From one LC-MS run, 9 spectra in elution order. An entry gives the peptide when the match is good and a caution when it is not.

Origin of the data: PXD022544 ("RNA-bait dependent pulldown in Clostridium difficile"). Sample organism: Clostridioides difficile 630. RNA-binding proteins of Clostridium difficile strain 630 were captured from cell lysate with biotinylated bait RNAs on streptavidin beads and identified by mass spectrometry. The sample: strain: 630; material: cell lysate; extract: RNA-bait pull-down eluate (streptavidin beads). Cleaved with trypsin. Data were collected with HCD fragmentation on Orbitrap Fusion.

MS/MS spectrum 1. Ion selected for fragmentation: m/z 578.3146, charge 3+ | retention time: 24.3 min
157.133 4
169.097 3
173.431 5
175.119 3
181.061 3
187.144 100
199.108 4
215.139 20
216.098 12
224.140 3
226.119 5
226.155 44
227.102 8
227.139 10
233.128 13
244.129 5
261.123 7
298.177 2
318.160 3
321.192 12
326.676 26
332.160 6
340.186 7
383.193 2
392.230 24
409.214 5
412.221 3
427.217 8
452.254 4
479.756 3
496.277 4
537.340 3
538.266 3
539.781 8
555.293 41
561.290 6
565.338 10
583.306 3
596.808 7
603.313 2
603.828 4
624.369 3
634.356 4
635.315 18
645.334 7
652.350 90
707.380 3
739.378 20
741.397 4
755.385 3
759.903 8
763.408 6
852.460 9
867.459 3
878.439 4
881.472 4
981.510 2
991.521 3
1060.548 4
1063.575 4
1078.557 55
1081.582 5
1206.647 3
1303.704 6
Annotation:
| m/z | ion |
|---|---|
| 175.119 | y1 +R |
| 409.214 | y3 +AY |
| 538.266 | y4 +E |
| 635.315 | y5 +P |
| 318.160 | y5++ |
| 763.408 | y6 +K |
| 878.439 | y7 +D |
| 991.521 | y8 +L |
| 603.313 | y10++ +DV |
| 261.123 | y4-NH3++ |
| 157.133 | a2 |
Proposed peptide: ALDKVDVLDKPEAYR as its M+1 isotope
Probability correct: 90%
Share of listed intensity explained: 8%
Bond coverage: 8 of 14
Neutral mass: 1731.922 Da (M+1 peak)

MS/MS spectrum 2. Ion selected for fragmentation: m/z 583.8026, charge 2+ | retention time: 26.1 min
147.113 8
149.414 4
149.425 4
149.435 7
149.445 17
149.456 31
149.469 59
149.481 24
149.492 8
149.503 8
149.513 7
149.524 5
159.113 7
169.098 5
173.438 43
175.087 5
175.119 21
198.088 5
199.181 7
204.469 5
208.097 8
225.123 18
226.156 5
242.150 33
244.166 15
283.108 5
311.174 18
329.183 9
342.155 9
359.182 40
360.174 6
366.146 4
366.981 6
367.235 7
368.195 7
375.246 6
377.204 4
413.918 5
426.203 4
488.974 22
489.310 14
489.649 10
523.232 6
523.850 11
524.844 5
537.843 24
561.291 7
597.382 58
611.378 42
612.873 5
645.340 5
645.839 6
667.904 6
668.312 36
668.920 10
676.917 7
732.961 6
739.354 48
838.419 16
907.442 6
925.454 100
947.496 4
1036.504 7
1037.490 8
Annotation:
| m/z | ion |
|---|---|
| 175.119 | y1 +R |
| 668.312 | y5 |
| 739.354 | y6 +A |
| 838.419 | y7 +V |
| 925.454 | y8 +S |
| 242.150 | b2 +LQ |
| 329.183 | b3 +S |
| 359.182 | y2-H2O |
| 523.232 | y3-NH3 |
| 907.442 | y8-H2O |
| 225.123 | b2-NH3 |
| 311.174 | b3-H2O |
Proposed peptide: LQSVAGAYW(ox)R
Probability correct: 75%
Also possible: anything else (prob. 25%)
Neutral mass: 1165.591 Da

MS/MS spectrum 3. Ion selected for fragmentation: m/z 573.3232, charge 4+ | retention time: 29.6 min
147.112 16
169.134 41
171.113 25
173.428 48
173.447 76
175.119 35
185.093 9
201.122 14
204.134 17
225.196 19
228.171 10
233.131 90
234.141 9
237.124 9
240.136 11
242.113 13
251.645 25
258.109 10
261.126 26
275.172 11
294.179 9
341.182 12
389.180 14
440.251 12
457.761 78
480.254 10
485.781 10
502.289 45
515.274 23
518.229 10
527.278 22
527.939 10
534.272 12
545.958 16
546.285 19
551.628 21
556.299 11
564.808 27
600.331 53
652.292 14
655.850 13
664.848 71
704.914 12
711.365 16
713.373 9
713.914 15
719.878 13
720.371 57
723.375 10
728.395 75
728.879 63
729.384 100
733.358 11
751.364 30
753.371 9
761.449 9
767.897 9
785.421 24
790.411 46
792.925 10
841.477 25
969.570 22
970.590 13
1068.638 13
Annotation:
| m/z | ion |
|---|---|
| 147.112 | y1 +K |
| 204.134 | y2 +G |
| 275.172 | y3 +A |
| 502.289 | y5 +LN |
| 728.395 | y7 +PE |
| 841.477 | y8 +L |
| 969.570 | y9 +K |
| 1068.638 | y10 +V |
| 713.914 | y14++ |
| 480.254 | b4 |
| 652.292 | b6 +N(deam)G |
| 751.364 | b7 +V |
| 711.365 | y7-NH3 |
| 704.914 | y14-H2O++ |
| 761.449 | y15-H2O++ |
| 733.358 | b7-H2O |
Proposed peptide: SKTYN(deam)GVLGTTVVKLPELNAGK
Probability correct: 90%
Share of listed intensity explained: 21%
Bond coverage: 12 of 21
Neutral mass: 2289.264 Da

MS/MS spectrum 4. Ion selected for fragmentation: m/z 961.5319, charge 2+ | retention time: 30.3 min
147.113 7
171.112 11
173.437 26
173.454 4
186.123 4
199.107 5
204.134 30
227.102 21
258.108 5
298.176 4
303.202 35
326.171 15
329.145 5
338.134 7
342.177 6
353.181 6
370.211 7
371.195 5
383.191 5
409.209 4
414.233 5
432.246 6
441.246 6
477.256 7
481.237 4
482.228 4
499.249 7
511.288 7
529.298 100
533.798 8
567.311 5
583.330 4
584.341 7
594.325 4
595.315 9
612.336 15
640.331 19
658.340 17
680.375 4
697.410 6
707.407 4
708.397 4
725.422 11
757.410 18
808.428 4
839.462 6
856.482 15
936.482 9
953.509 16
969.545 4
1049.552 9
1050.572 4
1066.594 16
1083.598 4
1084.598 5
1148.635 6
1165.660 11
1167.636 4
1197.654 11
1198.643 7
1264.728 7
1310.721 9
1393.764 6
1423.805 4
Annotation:
| m/z | ion |
|---|---|
| 147.113 | y1 +K |
| 204.134 | y2 +G |
| 303.202 | y3 +V |
| 432.246 | y4 +E |
| 529.298 | y5 +P |
| 658.340 | y6 +E |
| 757.410 | y7 +V |
| 856.482 | y8 +V |
| 969.545 | y9 +I |
| 1083.598 | y10 +N |
| 1197.654 | y11 +N |
| 1310.721 | y12 +I |
| 1423.805 | y13 +L |
| 171.112 | b1 +(ac)-K |
| 370.211 | b3 +AQ |
| 499.249 | b4 +E |
| 612.336 | b5 +L |
| 725.422 | b6 +I |
| 839.462 | b7 +N |
| 953.509 | b8 +N |
| 477.256 | b8++ |
| 1066.594 | b9 +I |
| 533.798 | b9++ |
| 1165.660 | b10 +V |
| 583.330 | b10++ |
| 1264.728 | b11 +V |
| 1393.764 | b12 +E |
| 186.123 | y2-H2O |
| 414.233 | y4-H2O |
| 511.288 | y5-H2O |
| 640.331 | y6-H2O |
| 353.181 | b3-NH3 |
| 481.237 | b4-H2O |
| 482.228 | b4-NH3 |
| 594.325 | b5-H2O |
| 595.315 | b5-NH3 |
| 707.407 | b6-H2O |
| 708.397 | b6-NH3 |
| 936.482 | b8-NH3 |
| 1049.552 | b9-NH3 |
| 1148.635 | b10-NH3 |
| 584.341 | a5 |
| 199.107 | internal EP-CO |
| 227.102 | internal EP |
| 258.108 | internal QE |
| 326.171 | internal VEP |
| 329.145 | internal AQE |
| 342.177 | internal INN |
| 371.195 | internal QEL |
| 383.191 | internal PEVG |
| 441.246 | internal NNIV |
| 1084.598 | y10 isotope |
Proposed peptide: (ac)-KAQELINNIVVEPEVGK
Probability correct: 90%
Share of listed intensity explained: 88%
Bond coverage: 15 of 16
Neutral mass: 1921.049 Da

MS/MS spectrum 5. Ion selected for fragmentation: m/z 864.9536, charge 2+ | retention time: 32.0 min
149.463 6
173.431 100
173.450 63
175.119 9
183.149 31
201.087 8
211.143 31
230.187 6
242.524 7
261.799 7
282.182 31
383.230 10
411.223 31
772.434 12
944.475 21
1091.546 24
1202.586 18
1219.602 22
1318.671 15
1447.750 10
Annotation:
| m/z | ion |
|---|---|
| 175.119 | y1 +R |
| 772.434 | y6 |
| 944.475 | y8 +GD |
| 1091.546 | y9 +F |
| 1219.602 | y10 +Q |
| 1318.671 | y11 +V |
| 211.143 | b2 +(+26)-AL |
| 282.182 | b3 +A |
| 411.223 | b4 +E |
| 1202.586 | y10-NH3 |
| 183.149 | a2 |
| 383.230 | a4 |
| 201.087 | internal AE |
Proposed peptide: (+26)-ALAEVQFGDENQIIR
Probability correct: 85%
Also possible: anything else (prob. 15%)
Share of listed intensity explained: 57%
Bond coverage: 8 of 14
Neutral mass: 1727.893 Da

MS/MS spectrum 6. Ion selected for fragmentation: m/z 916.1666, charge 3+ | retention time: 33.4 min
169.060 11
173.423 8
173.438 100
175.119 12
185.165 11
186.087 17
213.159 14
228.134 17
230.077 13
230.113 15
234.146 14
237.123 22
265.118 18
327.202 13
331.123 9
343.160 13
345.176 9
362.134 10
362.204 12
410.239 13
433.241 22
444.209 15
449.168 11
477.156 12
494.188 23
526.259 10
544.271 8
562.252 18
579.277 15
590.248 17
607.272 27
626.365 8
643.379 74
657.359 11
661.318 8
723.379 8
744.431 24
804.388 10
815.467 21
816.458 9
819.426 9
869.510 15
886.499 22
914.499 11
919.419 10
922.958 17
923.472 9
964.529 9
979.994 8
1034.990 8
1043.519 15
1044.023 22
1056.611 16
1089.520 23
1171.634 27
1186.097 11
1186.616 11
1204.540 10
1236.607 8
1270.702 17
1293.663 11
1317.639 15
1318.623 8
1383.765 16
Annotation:
| m/z | ion |
|---|---|
| 234.146 | y2 +SK |
| 362.204 | y3 +Q |
| 433.241 | y4 +A |
| 643.379 | y6 +PL |
| 744.431 | y7 +T |
| 815.467 | y8 +A |
| 886.499 | y9 +A |
| 1056.611 | y11 +GL |
| 1171.634 | y12 +D |
| 1270.702 | y13 +V |
| 265.118 | b2 +YT |
| 494.188 | b4 +DN |
| 607.272 | b5 +I |
| 819.426 | b7 +VI |
| 345.176 | y3-NH3 |
| 362.134 | b3-H2O |
| 590.248 | b5-NH3 |
| 237.123 | a2 |
| 579.277 | a5 |
| 327.202 | internal NIV |
| 331.123 | internal TDN |
| 343.160 | internal DNI |
| 410.239 | internal PLAQ |
| 444.209 | internal TDNI |
Proposed peptide: YTDNIVIVNSNKLVDGLAATPLAQSK as its M+2 isotope
Probability correct: 40%
Also possible: YTDNIVIVN(deam)SNKLVDGLAATPLAQSK as its M+1 isotope (prob. 30%); YTDNIVIVNSN(deam)KLVDGLAATPLAQSK as its M+1 isotope (prob. 30%)
Neutral mass: 2745.478 Da (M+2 peak)

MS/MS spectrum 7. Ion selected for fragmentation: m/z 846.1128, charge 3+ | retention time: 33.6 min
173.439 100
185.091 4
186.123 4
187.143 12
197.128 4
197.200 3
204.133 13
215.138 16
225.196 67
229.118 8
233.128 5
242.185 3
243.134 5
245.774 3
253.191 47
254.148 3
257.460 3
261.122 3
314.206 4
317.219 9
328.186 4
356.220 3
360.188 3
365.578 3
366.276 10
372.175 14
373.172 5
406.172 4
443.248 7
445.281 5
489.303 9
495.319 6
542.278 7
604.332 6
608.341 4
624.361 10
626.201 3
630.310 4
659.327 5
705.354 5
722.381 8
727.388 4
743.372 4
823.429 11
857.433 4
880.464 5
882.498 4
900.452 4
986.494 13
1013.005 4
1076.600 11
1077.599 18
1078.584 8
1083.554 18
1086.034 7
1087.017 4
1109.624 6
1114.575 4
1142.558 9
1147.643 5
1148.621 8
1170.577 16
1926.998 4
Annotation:
| m/z | ion |
|---|---|
| 204.133 | y2 +GK |
| 317.219 | y3 +I |
| 445.281 | y4 +Q |
| 608.341 | y5 +Y |
| 722.381 | y6 +N |
| 823.429 | y7 +T |
| 986.494 | y8 +Y |
| 1083.554 | y9 +P |
| 542.278 | y9++ |
| 1170.577 | y10 +S |
| 900.452 | y15++ |
| 1086.034 | y18++ +EEL |
| 1142.558 | y19++ +L |
| 253.191 | b2 +(+26)-LL |
| 366.276 | b3 +L |
| 495.319 | b4 +E |
| 624.361 | b5 +E |
| 1109.624 | b9 |
| 727.388 | b12++ +EKS |
| 186.123 | y2-H2O |
| 705.354 | y6-NH3 |
| 1013.005 | y17-NH3++ |
| 225.196 | a2 |
| 185.091 | internal SP |
| 215.138 | internal LE-CO |
| 233.128 | internal PY-CO |
| 242.185 | internal LK |
| 243.134 | internal LE |
| 261.122 | internal PY |
| 356.220 | internal LLE |
| 372.175 | internal LEE |
| 373.172 | internal KED |
| 406.172 | internal NYQ |
Proposed peptide: (+26)-LLLEELKEDEKSPYTNYQIGK
Probability correct: 85%
Also possible: anything else (prob. 15%)
Share of listed intensity explained: 57%
Bond coverage: 15 of 20
Neutral mass: 2535.317 Da

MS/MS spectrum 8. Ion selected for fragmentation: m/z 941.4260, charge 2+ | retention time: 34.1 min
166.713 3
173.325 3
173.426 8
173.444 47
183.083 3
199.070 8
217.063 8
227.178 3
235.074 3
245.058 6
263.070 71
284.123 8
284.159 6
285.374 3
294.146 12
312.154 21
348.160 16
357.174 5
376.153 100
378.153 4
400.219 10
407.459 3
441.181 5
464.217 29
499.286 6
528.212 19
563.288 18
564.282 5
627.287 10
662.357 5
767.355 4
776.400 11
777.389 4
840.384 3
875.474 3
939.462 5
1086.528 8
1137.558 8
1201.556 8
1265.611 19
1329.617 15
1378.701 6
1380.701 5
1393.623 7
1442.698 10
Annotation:
| m/z | ion |
|---|---|
| 441.181 | y3 +MM(diox)K |
| 528.212 | y4 +S |
| 627.287 | y5 +V |
| 840.384 | y7 +NV |
| 1393.623 | y12 |
| 263.070 | b2 +M(ox)D |
| 376.153 | b3 +I |
| 199.070 | b2-CH4SO |
| 245.058 | b2-H2O |
| 312.154 | b3-CH4SO |
| 235.074 | a2 |
| 348.160 | a3 |
| 357.174 | internal LGAD |
| 400.219 | internal NVVS |
Proposed peptide: M(ox)DILGADFYNVVSMM(diox)K
Probability correct: 20%
Also possible: M(ox)DILGADFYNVVSM(diox)MK (prob. 15%); anything else (prob. 65%)
Neutral mass: 1880.837 Da

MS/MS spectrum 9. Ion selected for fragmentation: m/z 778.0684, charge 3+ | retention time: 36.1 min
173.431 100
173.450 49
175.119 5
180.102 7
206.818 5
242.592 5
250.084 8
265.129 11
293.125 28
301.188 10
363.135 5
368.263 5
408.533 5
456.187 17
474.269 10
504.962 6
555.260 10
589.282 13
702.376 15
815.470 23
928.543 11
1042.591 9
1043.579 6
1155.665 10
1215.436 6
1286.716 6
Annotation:
| m/z | ion |
|---|---|
| 175.119 | y1 +R |
| 474.269 | y4 +EIG |
| 589.282 | y5 +D |
| 702.376 | y6 +L |
| 815.470 | y7 +L |
| 928.543 | y8 +I |
| 1042.591 | y9 +N |
| 1155.665 | y10 +L |
| 293.125 | b2 +(+26)-EH |
| 456.187 | b3 +Y |
| 555.260 | b4 +V |
| 265.129 | a2 |
Proposed peptide: (+26)-EHYVYSDKELNILLDEIGR
Probability correct: 85%
Also possible: anything else (prob. 15%)
Share of listed intensity explained: 42%
Bond coverage: 11 of 18
Neutral mass: 2331.183 Da